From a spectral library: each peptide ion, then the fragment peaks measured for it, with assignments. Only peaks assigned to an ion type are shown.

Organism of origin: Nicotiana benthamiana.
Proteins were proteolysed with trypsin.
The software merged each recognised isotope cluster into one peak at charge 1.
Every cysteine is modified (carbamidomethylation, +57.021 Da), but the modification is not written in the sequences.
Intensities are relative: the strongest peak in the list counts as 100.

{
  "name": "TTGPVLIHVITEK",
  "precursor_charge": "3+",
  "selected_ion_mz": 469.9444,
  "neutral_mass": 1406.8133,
  "peakList": [[130.086,100,"y1-NH3"],[1205.724,92,"y11"],[129.102,86,"y1-H2O"],[175.108,82,"a2"],[952.582,70,"y8"],[1148.703,61,"y10"],[147.113,59,"y1"],[839.502,54,"y7"],[110.071,52,"imm. H"],[726.415,49,"y6"],[203.102,38,"b2"],[254.150,36,"internal GPV"],[1051.651,29,"y9"],[490.286,28,"y4"],[589.354,25,"y5"],[326.244,21,"internal VLI"],[185.092,20,"b2-H2O"],[363.711,19,"y6 2+"],[377.204,18,"y3"],[102.055,16,"imm. E"],[367.233,16,"internal GPVL"]]
}
Conf.: 0.99

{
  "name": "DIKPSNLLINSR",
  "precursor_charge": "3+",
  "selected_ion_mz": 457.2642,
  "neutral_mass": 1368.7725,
  "peakList": [[201.123,100,"a2"],[489.277,89,"y4"],[602.362,29,"y5"],[376.193,28,"y3"],[768.425,23,"b7"],[229.118,21,"b2"],[175.119,18,"y1"],[655.337,17,"b6"],[357.214,6,"b3"]]
}
Conf.: 0.99

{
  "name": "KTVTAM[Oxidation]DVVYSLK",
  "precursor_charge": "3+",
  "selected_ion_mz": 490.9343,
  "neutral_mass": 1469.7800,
  "peakList": [[609.360,100,"y5"],[763.364,70,"b7"],[510.292,51,"y4"],[501.303,51,"b5"],[823.456,36,"y7"],[129.102,32,"y1-H2O"],[147.113,27,"y1"],[648.338,25,"b6"],[347.229,23,"y3"],[136.076,18,"imm. Y"],[260.197,17,"y2"],[187.107,15,"internal DV-CO"],[699.368,14,"b7-CH4SO"],[708.430,13,"y6"],[834.440,13,"a8"],[130.086,12,"y1-NH3"],[173.128,11,"internal TV-CO"],[483.293,11,"b5-H2O"],[862.435,10,"b8"],[329.218,10,"b3"],[332.160,9,"internal VYS-H2O"],[263.070,8,"internal M[Oxidation]D"],[435.155,7,"internal TAM[Oxidation]D"],[199.144,7,"internal VV"],[906.493,7,"y8-CH4SO"],[263.139,6,"internal VY"],[201.123,6,"internal TV"],[430.266,6,"b4"],[334.108,6,"internal AM[Oxidation]D"],[412.255,5,"b4-H2O"],[970.491,4,"y8"],[235.144,4,"internal VY-CO"],[350.170,4,"internal VYS"],[584.343,3,"b6-CH4SO"],[215.103,3,"internal DV"],[171.149,3,"internal VV-CO"]]
}
Conf.: 0.99